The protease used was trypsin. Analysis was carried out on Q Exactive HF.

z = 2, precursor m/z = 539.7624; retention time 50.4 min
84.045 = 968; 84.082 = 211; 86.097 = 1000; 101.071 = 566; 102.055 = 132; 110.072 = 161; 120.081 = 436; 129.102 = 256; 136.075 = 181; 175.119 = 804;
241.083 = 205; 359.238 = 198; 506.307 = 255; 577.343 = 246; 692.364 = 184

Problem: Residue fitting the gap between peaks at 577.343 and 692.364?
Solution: For a gap of 115.021, the match is aspartate (D), with residue mass 115.027.

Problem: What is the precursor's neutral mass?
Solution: 1077.510 Da. Working: subtract the proton mass 1.00728 from the m/z, then multiply by 2.

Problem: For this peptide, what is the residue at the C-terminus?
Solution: Arginine [R].

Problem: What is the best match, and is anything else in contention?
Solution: EEQDAFALR
Estimated confidence: confident, 99%

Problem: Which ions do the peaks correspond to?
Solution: 84.045 = Imm-E-H2O | 86.097 = Imm-L/I | 101.071 = Imm-Q | 102.055 = a1 | 120.081 = Imm-F | 175.119 = y1 | 241.083 = b2-H2O | 359.238 = y3 | 506.307 = y4 | 577.343 = y5 | 692.364 = y6

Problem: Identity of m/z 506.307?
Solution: The ion y4 accounts for m/z 506.307: the last 4 residues (FALR), charge 1+.

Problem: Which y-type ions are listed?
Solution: y1, y3, y4, y5 and y6.

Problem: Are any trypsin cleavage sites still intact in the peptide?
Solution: None.